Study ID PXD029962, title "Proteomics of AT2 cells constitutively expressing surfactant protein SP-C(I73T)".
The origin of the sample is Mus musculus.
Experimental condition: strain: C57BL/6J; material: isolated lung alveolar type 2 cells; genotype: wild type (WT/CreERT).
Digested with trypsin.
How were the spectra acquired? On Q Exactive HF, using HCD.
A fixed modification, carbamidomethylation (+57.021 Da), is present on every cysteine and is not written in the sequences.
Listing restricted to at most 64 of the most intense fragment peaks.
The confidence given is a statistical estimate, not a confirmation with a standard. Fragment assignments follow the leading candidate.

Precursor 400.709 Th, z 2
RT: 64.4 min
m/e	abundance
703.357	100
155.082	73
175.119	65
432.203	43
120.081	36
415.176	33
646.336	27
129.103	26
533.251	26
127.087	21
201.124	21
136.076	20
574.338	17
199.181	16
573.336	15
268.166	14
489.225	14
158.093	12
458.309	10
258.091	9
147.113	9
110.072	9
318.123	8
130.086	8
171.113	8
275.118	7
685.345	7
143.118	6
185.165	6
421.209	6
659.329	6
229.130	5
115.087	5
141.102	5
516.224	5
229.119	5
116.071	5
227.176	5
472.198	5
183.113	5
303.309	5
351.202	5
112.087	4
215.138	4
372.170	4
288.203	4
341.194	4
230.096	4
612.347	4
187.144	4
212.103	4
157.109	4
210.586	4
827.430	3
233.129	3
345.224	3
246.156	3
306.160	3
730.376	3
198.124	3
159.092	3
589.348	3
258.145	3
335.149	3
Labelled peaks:
- 175.12: y1 +R
- 335.15: y2 +C
- 432.20: y3 +P
- 533.25: y4 +T
- 646.34: y5 +L
- 703.36: y6 +G
- 155.08: b2 +PG
- 268.17: b3 +L
- 157.11: y1-H2O
- 158.09: y1-NH3
- 318.12: y2-NH3
- 415.18: y3-NH3
- 516.22: y4-NH3
- 685.35: y6-H2O
- 351.20: b4-H2O
- 127.09: a2
- 143.12: internal GL-CO
- 171.11: internal GL
- 187.14: internal LT-CO
- 215.14: internal LT
- 230.10: internal PC-CO
- 258.09: internal PC
- 112.09: imm(R-NH3)
Peptide candidates:
1. PGLTPCR, 99%
Molecular formula: C33H57N11O10S; Calculated monoisotopic mass: 799.4011 Da; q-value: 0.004; Protein match: Cytochrome b-c1 complex subunit 1, mitochondrial (Uqcrc1, Q9CZ13); Position in protein: 263-269; Specificity: one end was not made by the enzyme; Stretches of unproven order: none